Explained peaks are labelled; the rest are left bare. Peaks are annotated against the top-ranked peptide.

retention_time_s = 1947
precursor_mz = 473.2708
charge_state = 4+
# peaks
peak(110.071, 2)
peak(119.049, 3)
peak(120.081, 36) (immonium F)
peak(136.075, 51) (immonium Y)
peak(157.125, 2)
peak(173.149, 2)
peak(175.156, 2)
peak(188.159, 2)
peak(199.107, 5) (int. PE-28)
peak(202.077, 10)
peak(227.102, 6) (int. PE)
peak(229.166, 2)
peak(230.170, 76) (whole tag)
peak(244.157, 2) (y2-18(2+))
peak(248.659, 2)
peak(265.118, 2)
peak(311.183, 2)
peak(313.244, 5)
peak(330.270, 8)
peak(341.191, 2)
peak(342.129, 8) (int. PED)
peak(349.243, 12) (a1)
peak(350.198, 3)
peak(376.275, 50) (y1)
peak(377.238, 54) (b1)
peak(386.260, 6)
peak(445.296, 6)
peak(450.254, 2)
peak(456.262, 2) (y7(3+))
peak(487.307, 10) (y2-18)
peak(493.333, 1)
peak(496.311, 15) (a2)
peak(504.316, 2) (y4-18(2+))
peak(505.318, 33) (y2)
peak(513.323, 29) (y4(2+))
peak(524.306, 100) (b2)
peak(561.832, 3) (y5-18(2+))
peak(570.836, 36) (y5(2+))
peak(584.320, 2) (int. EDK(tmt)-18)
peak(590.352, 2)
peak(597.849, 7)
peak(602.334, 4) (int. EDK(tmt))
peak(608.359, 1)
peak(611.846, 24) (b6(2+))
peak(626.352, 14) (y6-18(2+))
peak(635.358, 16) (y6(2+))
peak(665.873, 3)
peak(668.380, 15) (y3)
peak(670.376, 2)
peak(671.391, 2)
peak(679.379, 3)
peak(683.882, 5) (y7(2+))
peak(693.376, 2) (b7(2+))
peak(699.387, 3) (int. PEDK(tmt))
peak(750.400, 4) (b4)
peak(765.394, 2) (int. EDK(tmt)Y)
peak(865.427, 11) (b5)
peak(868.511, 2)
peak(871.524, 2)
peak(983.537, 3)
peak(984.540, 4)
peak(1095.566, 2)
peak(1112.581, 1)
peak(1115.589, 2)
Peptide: (tmt)-FFPEDK(tmt)YEK(tmt)
How sure: 0.99
PTMs: a TMT 6/10/11-plex tag on the N-terminus, a TMT 6/10/11-plex tag on K6 and a TMT 6/10/11-plex tag on K9 | Formula: C82[13C]12H139N14[15N]3O23 | Precursor mass error: -0.1 ppm | Matched intensity: 86% | Protein match: DUF255 domain-containing protein (EU348_03420, A0A411DIR9)

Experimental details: Species sampled: Chryseobacterium sp. P567. Sample conditions: strain: WX1; material: cells; time: 24 h; medium: doxycycline degradation medium. Digested with trypsin. Recorded with HCD fragmentation (instrument: Orbitrap Exploris 480).